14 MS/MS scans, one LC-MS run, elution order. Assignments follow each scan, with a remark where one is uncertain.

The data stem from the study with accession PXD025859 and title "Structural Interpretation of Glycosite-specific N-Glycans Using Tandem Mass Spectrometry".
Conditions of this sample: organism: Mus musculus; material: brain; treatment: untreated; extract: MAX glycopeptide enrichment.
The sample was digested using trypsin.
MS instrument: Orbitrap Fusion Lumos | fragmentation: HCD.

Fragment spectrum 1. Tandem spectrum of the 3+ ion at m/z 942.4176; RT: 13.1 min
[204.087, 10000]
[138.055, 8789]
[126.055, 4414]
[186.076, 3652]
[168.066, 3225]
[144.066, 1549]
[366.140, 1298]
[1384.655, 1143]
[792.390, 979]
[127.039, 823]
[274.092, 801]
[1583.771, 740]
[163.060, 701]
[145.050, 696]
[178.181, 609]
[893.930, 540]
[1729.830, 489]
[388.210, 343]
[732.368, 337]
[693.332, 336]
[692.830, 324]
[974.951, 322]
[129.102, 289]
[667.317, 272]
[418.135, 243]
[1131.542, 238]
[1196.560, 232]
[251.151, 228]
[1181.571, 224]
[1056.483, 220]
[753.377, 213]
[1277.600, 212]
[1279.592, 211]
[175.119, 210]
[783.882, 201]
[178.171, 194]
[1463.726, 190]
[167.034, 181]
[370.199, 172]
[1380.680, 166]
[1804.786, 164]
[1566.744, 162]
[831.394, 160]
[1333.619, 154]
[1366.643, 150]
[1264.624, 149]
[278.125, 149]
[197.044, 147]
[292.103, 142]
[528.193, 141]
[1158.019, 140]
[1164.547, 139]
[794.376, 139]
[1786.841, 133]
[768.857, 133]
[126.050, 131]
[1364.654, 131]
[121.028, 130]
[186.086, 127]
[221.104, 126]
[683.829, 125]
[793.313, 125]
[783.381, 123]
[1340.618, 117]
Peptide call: LHHHLDHNTTR carrying about 1445 Da of N-glycan of unsettled composition, probability 0.90
Assignments: HexNAc oxonium at 204.087; HexNAc fragment oxonium at 138.055; HexNAc-H2O oxonium at 186.076; HexNAc-2H2O oxonium at 168.066; HexNAc fragment oxonium at 144.066; HexHexNAc oxonium at 366.140; Y1 2+ at 792.390; Y1 at 1583.771; Y2 2+ at 893.930; Y1+Fuc at 1729.830; b(3) at 388.210; Y3 2+ at 974.951; b(2) at 251.151; b(6) at 753.377; y(1) at 175.119; b(3)-H2O at 370.199; Y0 at 1380.680; Hex2HexNAc oxonium at 528.193; Y2 at 1786.841

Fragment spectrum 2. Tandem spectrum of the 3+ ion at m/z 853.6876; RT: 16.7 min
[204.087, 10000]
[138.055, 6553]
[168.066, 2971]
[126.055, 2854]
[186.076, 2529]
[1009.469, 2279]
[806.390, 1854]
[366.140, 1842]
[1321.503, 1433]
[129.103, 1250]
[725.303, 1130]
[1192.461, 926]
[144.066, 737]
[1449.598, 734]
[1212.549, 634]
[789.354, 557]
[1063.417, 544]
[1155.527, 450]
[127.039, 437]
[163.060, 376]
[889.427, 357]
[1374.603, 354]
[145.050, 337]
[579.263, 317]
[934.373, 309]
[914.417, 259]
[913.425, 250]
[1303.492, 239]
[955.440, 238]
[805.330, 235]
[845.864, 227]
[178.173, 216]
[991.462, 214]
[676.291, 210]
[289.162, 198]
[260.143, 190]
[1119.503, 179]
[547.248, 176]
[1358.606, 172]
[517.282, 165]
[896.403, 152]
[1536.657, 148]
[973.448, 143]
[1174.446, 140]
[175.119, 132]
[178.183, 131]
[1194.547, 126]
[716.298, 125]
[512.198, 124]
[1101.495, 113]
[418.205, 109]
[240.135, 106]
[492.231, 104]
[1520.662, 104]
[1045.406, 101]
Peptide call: NISSEEK, glycosylated (about 1753 Da of glycan, composition uncertain), probability 0.90
Assignments: HexNAc oxonium at 204.087; HexNAc fragment oxonium at 138.055; HexNAc-2H2O oxonium at 168.066; HexNAc-H2O oxonium at 186.076; Y1 at 1009.469; Y0 at 806.390; HexHexNAc oxonium at 366.140; y(1)-H2O at 129.103; HexNAc fragment oxonium at 144.066; Y2 at 1212.549; Y1+Fuc at 1155.527; Y3 at 1374.603; y(5) at 579.263; Y2+Fuc at 1358.606; Y4 at 1536.657; HexHexNAcFuc oxonium at 512.198; y(4) at 492.231

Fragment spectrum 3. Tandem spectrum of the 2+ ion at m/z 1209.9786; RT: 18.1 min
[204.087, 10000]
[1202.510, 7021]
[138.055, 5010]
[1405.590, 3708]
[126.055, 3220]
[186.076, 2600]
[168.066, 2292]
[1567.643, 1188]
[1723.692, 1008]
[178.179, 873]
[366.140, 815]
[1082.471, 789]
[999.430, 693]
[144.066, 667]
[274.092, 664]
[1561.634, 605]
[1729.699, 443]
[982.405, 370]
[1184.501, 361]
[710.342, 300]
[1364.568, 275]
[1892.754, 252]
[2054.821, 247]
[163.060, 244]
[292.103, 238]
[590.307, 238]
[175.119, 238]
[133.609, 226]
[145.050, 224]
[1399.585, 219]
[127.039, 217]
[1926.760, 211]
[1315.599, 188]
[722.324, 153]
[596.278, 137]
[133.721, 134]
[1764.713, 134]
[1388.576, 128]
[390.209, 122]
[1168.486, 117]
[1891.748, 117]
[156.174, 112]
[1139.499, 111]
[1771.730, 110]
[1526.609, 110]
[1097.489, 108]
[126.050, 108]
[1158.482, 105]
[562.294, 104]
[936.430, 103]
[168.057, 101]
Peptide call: YNC[+57.0215]TATNR plus an N-glycan near 1420 Da; its composition is open, probability 0.90
Assignments: HexNAc oxonium at 204.087; Y1 at 1202.510; HexNAc fragment oxonium at 138.055; Y2 at 1405.590; HexNAc-H2O oxonium at 186.076; HexNAc-2H2O oxonium at 168.066; Y3 at 1567.643; HexHexNAc oxonium at 366.140; Y0 at 999.430; HexNAc fragment oxonium at 144.066; Y4 at 1729.699; Y5 isotope at 1892.754; y(1) at 175.119; y(6) at 722.324; y(3) at 390.209; Y5 at 1891.748; y(5) at 562.294

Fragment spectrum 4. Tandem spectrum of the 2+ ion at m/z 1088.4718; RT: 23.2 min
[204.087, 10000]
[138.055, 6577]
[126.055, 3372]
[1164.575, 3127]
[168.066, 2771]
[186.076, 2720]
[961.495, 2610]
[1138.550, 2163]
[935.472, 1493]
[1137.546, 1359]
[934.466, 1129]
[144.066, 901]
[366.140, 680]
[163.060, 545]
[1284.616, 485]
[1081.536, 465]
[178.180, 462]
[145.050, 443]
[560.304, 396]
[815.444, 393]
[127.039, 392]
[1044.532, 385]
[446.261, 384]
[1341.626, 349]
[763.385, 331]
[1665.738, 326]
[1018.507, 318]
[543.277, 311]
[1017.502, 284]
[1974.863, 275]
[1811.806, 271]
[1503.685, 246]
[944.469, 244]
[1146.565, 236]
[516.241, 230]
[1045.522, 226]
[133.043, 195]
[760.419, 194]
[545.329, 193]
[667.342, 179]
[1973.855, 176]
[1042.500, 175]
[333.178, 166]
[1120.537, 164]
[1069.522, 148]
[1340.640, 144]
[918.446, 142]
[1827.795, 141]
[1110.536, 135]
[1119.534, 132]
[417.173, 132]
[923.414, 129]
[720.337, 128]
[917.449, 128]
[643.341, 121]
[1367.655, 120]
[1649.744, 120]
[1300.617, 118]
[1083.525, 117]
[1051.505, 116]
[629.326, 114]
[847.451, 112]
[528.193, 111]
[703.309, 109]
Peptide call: TLC[+57.0215]PNTTK, glycosylated (about 1241 Da of glycan, composition uncertain), probability 0.90
Assignments: HexNAc oxonium at 204.087; HexNAc fragment oxonium at 138.055; HexNAc-2H2O oxonium at 168.066; HexNAc-H2O oxonium at 186.076; Y1 at 1137.546; Y0 at 934.466; HexNAc fragment oxonium at 144.066; HexHexNAc oxonium at 366.140; y(5) at 560.304; y(5)-NH3 at 543.277; immonium C(cam) at 133.043; Y2 at 1340.640; y(6) at 720.337; Hex2HexNAc oxonium at 528.193; y(6)-NH3 at 703.309

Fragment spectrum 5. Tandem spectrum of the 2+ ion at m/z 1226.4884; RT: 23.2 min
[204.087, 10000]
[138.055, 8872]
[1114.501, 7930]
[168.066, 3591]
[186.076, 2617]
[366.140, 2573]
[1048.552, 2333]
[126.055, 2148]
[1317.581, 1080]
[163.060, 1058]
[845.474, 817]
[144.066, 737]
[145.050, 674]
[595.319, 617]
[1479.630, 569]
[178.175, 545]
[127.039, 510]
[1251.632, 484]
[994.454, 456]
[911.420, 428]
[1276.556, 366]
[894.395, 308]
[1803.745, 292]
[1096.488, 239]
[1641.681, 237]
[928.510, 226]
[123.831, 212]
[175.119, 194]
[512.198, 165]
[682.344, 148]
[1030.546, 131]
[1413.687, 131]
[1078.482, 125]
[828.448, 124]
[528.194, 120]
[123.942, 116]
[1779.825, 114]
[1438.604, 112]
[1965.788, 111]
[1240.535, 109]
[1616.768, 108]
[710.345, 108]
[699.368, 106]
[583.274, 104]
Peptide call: SNDSGIYR plus an N-glycan near 1541 Da; its composition is open, probability 0.90
Assignments: HexNAc oxonium at 204.087; HexNAc fragment oxonium at 138.055; Y1 at 1114.501; HexNAc-2H2O oxonium at 168.066; HexNAc-H2O oxonium at 186.076; HexHexNAc oxonium at 366.140; Y2 at 1317.581; HexNAc fragment oxonium at 144.066; y(5) at 595.319; Y3 at 1479.630; Y0 at 911.420; Y5 at 1803.745; Y4 at 1641.681; y(1) at 175.119; Hex2HexNAc oxonium at 528.194; y(6) at 710.345

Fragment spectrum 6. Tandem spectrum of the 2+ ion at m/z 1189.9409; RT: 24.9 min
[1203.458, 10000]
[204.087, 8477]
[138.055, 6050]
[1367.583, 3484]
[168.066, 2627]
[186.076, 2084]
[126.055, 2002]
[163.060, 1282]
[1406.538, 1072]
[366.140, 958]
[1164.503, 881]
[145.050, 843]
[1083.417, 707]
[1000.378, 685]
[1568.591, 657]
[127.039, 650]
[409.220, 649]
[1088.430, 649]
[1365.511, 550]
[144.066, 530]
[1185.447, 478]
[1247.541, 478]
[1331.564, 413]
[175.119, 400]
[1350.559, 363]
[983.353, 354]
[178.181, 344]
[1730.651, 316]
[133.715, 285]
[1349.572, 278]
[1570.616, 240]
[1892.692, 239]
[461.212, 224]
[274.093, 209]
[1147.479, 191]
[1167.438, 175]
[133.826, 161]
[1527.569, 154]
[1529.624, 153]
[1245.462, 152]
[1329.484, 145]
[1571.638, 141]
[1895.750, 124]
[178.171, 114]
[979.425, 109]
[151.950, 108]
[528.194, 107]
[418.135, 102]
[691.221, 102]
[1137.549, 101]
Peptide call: DSC[+57.0215]NDSFR plus an N-glycan near 1378 Da; its composition is open, probability 0.90
Assignments: Y1 at 1203.458; HexNAc oxonium at 204.087; HexNAc fragment oxonium at 138.055; HexNAc-2H2O oxonium at 168.066; HexNAc-H2O oxonium at 186.076; Y2 at 1406.538; HexHexNAc oxonium at 366.140; Y0 at 1000.378; Y3 at 1568.591; y(3) at 409.220; HexNAc fragment oxonium at 144.066; y(1) at 175.119; Y4 at 1730.651; Y5 at 1892.692; Hex2HexNAc oxonium at 528.194

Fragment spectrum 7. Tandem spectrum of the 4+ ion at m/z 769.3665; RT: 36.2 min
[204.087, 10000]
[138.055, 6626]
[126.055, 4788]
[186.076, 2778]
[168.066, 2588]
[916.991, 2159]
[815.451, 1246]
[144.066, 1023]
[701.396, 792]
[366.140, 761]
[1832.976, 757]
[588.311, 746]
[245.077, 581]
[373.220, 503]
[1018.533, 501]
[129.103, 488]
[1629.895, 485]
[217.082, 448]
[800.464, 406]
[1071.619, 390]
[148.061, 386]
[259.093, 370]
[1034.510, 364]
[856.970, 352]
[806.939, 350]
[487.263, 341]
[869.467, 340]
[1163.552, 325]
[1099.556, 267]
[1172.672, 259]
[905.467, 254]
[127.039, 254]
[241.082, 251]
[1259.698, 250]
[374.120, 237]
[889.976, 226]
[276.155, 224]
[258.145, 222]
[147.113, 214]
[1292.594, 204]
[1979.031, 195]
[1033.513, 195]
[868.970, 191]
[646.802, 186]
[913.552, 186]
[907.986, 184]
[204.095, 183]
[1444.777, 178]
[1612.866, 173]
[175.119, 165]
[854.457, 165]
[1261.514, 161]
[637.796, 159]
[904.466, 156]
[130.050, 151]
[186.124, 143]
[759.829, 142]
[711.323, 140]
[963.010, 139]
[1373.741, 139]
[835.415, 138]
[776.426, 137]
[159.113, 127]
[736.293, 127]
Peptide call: GKAN[+1444.5339]STGTLVITNPTR, probability 0.90
Calculated monoisotopic mass: 3073.4185 Da
Assignments: HexNAc oxonium at 204.087; HexNAc fragment oxonium at 138.055; HexNAc-H2O oxonium at 186.076; HexNAc-2H2O oxonium at 168.066; Y1 2+ at 916.991; Y0 2+ at 815.451; HexNAc fragment oxonium at 144.066; y(6) at 701.396; HexHexNAc oxonium at 366.140; Y1 at 1832.976; y(5) at 588.311; y(3) at 373.220; Y2 2+ at 1018.533; Y0 at 1629.895; y(7) at 800.464; y(10) at 1071.619; y(4) at 487.263; Y3 2+ at 1099.556; y(11) at 1172.672; y(12) at 1259.698; Y1+Fuc at 1979.031; y(8) at 913.552; y(14) at 1444.777; y(1) at 175.119; b(2) at 186.124; y(13) at 1373.741

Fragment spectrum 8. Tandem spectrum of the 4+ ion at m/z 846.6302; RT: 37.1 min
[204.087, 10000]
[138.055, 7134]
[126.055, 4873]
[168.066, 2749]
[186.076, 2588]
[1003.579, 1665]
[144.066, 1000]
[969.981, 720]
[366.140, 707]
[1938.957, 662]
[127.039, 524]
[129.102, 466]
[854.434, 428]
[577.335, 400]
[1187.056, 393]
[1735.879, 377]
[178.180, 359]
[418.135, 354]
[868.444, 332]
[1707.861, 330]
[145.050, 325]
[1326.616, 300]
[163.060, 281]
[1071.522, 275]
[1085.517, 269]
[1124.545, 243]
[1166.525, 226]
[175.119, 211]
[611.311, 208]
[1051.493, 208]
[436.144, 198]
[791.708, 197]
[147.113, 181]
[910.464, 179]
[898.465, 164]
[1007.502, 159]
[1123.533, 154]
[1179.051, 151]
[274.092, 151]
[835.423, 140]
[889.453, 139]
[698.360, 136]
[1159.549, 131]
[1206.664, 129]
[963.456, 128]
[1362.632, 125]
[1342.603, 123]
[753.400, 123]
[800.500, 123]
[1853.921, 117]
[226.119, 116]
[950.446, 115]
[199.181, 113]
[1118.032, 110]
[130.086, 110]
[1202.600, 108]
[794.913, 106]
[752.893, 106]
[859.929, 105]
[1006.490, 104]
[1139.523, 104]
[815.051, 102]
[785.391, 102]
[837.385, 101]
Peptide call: IISENKTDEEPGYIK with an N-glycan of about 1648 Da, composition not settled, probability 0.90
Assignments: HexNAc oxonium at 204.087; HexNAc fragment oxonium at 138.055; HexNAc-2H2O oxonium at 168.066; HexNAc-H2O oxonium at 186.076; HexNAc fragment oxonium at 144.066; Y1 2+ at 969.981; HexHexNAc oxonium at 366.140; Y1 at 1938.957; y(1)-H2O at 129.102; y(5) at 577.335; Y0 at 1735.879; Y0 2+ at 868.444; Y2 2+ at 1071.522; y(9) at 1051.493; y(1) at 147.113; y(7) at 835.423; b(10) at 1159.549; y(8) at 950.446; a(2) at 199.181; y(1)-NH3 at 130.086

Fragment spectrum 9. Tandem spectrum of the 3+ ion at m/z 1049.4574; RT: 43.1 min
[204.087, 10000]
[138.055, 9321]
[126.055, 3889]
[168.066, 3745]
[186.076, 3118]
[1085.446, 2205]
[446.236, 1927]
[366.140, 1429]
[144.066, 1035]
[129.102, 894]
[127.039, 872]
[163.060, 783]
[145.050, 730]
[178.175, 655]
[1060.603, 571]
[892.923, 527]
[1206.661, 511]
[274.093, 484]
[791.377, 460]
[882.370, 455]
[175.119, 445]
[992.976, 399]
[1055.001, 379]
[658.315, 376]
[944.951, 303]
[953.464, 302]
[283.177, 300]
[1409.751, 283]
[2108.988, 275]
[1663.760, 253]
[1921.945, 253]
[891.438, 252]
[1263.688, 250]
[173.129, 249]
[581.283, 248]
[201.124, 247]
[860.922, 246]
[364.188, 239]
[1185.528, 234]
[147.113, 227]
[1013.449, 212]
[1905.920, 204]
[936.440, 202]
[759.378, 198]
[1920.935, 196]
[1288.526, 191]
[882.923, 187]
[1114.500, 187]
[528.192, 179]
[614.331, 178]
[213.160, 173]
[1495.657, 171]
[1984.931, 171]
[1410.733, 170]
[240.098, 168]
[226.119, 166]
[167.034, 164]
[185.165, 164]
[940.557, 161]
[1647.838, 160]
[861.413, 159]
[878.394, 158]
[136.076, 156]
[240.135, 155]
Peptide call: ISPGKNATGM[+15.9949]EVGWYR carrying about 1362 Da of N-glycan of unsettled composition, taking the precursor as the M+2 isotope peak, probability 0.90
Assignments: HexNAc oxonium at 204.087; HexNAc fragment oxonium at 138.055; HexNAc-2H2O oxonium at 168.066; HexNAc-H2O oxonium at 186.076; HexHexNAc oxonium at 366.140; HexNAc fragment oxonium at 144.066; y(14) 2+ at 791.377; y(1) at 175.119; Y1 2+ at 992.976; internal PGK at 283.177; Y0 2+ at 891.438; a(2) at 173.129; y(4) at 581.283; b(2) at 201.124; y(10) at 1185.528; y(8) at 1013.449; y(14)-CH4SO 2+ at 759.378; y(9) at 1114.500; Hex2HexNAc oxonium at 528.192; Y1 at 1984.931; immonium Y at 136.076

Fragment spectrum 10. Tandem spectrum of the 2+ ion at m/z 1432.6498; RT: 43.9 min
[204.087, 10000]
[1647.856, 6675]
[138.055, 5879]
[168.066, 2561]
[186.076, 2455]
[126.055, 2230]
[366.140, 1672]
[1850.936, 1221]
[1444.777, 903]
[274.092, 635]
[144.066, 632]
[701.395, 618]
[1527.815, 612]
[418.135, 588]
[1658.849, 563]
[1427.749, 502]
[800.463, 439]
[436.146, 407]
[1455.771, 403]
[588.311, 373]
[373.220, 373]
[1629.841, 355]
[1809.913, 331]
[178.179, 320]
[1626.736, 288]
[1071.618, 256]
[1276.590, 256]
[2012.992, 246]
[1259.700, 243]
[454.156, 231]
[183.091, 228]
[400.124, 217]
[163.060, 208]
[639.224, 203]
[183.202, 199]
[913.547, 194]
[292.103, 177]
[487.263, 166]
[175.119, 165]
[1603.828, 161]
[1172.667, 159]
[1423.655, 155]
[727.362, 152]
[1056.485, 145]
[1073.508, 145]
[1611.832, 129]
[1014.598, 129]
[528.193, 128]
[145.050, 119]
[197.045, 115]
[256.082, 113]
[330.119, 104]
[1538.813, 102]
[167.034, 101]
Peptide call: ANSTGTLVITNPTR with an N-glycan of about 1420 Da, composition not settled, probability 0.90
Assignments: HexNAc oxonium at 204.087; Y1 at 1647.856; HexNAc fragment oxonium at 138.055; HexNAc-2H2O oxonium at 168.066; HexNAc-H2O oxonium at 186.076; HexHexNAc oxonium at 366.140; Y2 at 1850.936; Y0 at 1444.777; HexNAc fragment oxonium at 144.066; y(6) at 701.395; y(7) at 800.463; y(5) at 588.311; y(3) at 373.220; y(10) at 1071.618; Y3 at 2012.992; y(12) at 1259.700; y(8) at 913.547; y(4) at 487.263; y(1) at 175.119; y(11) at 1172.667; b(8)-NH3 at 727.362; y(9) at 1014.598; Hex2HexNAc oxonium at 528.193

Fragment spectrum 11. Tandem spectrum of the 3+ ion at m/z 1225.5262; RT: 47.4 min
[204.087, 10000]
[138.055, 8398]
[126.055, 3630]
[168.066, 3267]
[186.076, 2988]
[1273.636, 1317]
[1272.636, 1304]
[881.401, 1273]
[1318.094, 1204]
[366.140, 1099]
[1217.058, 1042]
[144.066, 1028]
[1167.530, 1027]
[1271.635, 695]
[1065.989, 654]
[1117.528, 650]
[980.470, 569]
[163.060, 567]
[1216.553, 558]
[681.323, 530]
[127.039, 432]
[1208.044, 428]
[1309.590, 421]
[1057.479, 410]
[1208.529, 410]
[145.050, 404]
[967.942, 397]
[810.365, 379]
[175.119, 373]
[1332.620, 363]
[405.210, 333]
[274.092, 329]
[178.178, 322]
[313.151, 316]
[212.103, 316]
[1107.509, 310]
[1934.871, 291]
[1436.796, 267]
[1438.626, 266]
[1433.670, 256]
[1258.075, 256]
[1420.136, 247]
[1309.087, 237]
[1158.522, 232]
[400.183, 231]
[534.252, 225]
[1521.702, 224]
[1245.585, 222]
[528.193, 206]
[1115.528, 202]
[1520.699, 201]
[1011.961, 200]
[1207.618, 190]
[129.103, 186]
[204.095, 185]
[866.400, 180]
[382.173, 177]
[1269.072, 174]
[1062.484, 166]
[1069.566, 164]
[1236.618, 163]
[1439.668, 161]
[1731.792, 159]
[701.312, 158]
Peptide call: SDVPNTSPNSTSQHVAEFETER, glycosylated (about 1241 Da of glycan, composition uncertain), taking the precursor as the M+1 isotope peak, probability 0.90
Assignments: HexNAc oxonium at 204.087; HexNAc fragment oxonium at 138.055; HexNAc-2H2O oxonium at 168.066; HexNAc-H2O oxonium at 186.076; y(7) at 881.401; Y1 2+ at 1318.094; HexHexNAc oxonium at 366.140; Y0 2+ isotope at 1217.058; HexNAc fragment oxonium at 144.066; y(19) 2+ at 1065.989; y(9) at 1117.528; y(8) at 980.470; Y0 2+ at 1216.553; y(5) at 681.323; y(19)-NH3 2+ at 1057.479; y(6) at 810.365; y(1) at 175.119; y(11) at 1332.620; y(3) at 405.210; internal PNT at 313.151; internal PN at 212.103; y(12) at 1433.670; internal PNTS at 400.183; y(4) at 534.252; y(13) isotope at 1521.702; y(10) at 1245.585; Hex2HexNAc oxonium at 528.193; y(20) 2+ at 1115.528; y(13) at 1520.699; y(15) 2+ at 866.400; y(15) at 1731.792; b(7) at 701.312

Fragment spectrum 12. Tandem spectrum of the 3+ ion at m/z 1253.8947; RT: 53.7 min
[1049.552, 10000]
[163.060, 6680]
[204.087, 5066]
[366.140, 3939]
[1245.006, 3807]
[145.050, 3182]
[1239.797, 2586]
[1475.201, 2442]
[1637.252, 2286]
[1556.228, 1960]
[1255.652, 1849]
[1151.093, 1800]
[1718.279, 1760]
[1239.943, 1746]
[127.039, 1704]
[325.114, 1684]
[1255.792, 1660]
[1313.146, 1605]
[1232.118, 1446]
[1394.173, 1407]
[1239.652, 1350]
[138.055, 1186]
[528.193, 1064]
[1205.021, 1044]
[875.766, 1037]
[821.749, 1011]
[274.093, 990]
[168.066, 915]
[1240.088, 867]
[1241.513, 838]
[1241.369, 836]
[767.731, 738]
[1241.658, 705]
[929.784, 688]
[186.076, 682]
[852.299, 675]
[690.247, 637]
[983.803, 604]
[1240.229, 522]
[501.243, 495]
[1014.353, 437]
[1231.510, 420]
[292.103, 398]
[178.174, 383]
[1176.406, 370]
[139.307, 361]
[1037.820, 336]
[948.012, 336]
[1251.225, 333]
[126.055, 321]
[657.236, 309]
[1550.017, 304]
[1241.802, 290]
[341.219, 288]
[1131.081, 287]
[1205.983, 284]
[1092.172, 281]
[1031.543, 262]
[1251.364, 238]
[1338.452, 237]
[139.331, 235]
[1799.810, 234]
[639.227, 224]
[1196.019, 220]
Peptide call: none found

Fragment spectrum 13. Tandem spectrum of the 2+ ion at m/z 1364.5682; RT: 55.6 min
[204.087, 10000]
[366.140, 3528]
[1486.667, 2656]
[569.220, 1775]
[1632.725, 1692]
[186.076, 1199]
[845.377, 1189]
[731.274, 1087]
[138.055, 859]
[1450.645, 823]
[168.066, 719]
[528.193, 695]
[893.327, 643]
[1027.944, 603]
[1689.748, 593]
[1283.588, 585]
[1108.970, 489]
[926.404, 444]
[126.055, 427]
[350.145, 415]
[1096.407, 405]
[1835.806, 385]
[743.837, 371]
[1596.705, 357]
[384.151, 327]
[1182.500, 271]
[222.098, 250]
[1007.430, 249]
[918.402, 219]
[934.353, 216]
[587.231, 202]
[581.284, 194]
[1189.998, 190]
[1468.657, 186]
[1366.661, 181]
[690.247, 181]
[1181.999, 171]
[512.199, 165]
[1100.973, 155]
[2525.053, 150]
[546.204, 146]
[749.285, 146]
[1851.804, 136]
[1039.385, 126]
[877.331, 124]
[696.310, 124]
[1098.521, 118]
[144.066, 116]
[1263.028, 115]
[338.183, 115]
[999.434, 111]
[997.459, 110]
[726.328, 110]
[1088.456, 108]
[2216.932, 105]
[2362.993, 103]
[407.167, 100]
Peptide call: N[+1444.5339]ATGMEVGWYR, probability 0.90
Calculated monoisotopic mass: 2727.1103 Da
Assignments: HexNAc oxonium at 204.087; HexHexNAc oxonium at 366.140; Y1 at 1486.667; Y1+Fuc at 1632.725; HexNAc-H2O oxonium at 186.076; Y2 2+ at 845.377; HexNAc fragment oxonium at 138.055; HexNAc-2H2O oxonium at 168.066; Hex2HexNAc oxonium at 528.193; Y2 at 1689.748; Y0 at 1283.588; Y3 2+ at 926.404; Y2+Fuc at 1835.806; Y1 2+ at 743.837; Y4 2+ at 1007.430; Y2+Fuc 2+ at 918.402; y(4) at 581.284; HexHexNAcFuc oxonium at 512.199; Y3 at 1851.804; y(9) at 1098.521; HexNAc fragment oxonium at 144.066; y(2) at 338.183; y(8) at 997.459; Y5 2+ at 1088.456

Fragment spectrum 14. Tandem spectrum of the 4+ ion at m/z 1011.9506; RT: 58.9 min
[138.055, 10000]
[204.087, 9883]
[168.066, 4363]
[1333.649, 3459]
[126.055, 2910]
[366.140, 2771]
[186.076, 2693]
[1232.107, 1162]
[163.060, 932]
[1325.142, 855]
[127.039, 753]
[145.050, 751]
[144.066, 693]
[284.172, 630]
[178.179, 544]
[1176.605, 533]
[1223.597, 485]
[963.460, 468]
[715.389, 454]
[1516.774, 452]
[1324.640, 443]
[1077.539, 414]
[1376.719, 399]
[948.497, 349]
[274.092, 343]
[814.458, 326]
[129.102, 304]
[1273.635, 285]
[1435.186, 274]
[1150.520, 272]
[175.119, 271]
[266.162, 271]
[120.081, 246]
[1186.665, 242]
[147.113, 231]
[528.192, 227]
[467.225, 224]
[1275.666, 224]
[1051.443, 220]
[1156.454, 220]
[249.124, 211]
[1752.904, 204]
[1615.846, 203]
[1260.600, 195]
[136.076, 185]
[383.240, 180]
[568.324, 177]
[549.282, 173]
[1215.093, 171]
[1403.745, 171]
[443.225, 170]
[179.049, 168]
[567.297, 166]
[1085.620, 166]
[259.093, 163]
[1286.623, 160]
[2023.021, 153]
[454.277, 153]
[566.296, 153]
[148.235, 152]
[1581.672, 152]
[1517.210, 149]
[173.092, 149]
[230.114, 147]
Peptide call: FQN[+1581.5551]SSFHVNSETGTLVFNAVHK, probability 0.90
Calculated monoisotopic mass: 4043.7529 Da
Assignments: HexNAc fragment oxonium at 138.055; HexNAc oxonium at 204.087; HexNAc-2H2O oxonium at 168.066; Y1 2+ at 1333.649; HexHexNAc oxonium at 366.140; HexNAc-H2O oxonium at 186.076; Y0 2+ at 1232.107; HexNAc fragment oxonium at 144.066; y(2) at 284.172; y(6) at 715.389; y(14) at 1516.774; y(7) at 814.458; y(1)-H2O at 129.102; Y2 2+ at 1435.186; y(2)-H2O at 266.162; immonium F at 120.081; y(11) at 1186.665; y(1) at 147.113; Hex2HexNAc oxonium at 528.192; y(16) at 1752.904; y(15) at 1615.846; y(3) at 383.240; y(5) at 568.324; y(10) at 1085.620; y(4) at 454.277